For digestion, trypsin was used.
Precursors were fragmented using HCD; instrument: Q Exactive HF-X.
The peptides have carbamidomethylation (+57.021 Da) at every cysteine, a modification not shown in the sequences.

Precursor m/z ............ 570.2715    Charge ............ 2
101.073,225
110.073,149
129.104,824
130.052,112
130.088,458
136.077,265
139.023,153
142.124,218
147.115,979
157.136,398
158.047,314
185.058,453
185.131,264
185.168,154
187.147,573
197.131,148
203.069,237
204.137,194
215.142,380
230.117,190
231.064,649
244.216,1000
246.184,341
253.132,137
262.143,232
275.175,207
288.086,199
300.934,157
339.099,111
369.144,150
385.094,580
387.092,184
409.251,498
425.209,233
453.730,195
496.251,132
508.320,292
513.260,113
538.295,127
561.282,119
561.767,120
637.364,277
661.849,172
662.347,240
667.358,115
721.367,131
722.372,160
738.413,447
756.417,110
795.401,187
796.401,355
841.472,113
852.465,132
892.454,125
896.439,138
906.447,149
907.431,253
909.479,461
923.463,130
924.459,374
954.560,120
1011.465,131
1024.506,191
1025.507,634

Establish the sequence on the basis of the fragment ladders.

The precursor at m/z 570.2715, charge 2+, has a neutral mass of 1138.528 Da.

Reading the y ions from the C-terminus, with water plus a proton (19.018) as the start:
y1 147.115: +128.097 = K
y2 246.184: +99.069 = V
y3 409.251: +163.067 = Y
y4 508.320: +99.069 = V
y5 637.364: +129.044 = E
y6 738.413: +101.049 = T
y7 852.465: +114.052 = N
y8 909.479: +57.014 = G
y9 1024.506: +115.027 = D
Mass difference, last y ion to MH+: 115.03 = perhaps D

b series, read from the N-terminus, starting from a proton (1.007):
b2 231.064: +230.057 = perhaps D + D
b3 288.086: +57.022 = G

Putting the steps together: <gap 115.03>DGNTEVYVK. This is not a full sequence.

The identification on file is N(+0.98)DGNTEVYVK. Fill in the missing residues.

N(+0.98) weighs 115.027, for the gap of 115.03.
The whole peptide comes to 1138.514 Da, against 1138.528 measured.

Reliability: fairly high
Ion assignments: 147.115 is y1, 246.184 is y2, 409.251 is y3, 508.320 is y4, 637.364 is y5, 738.413 is y6, 852.465 is y7, 909.479 is y8, 1024.506 is y9, 231.064 is b2, 288.086 is b3, 129.104 is y1-H2O, 130.088 is y1-NH3, 892.454 is y8-NH3, 203.069 is a2, 136.077 is immonium Y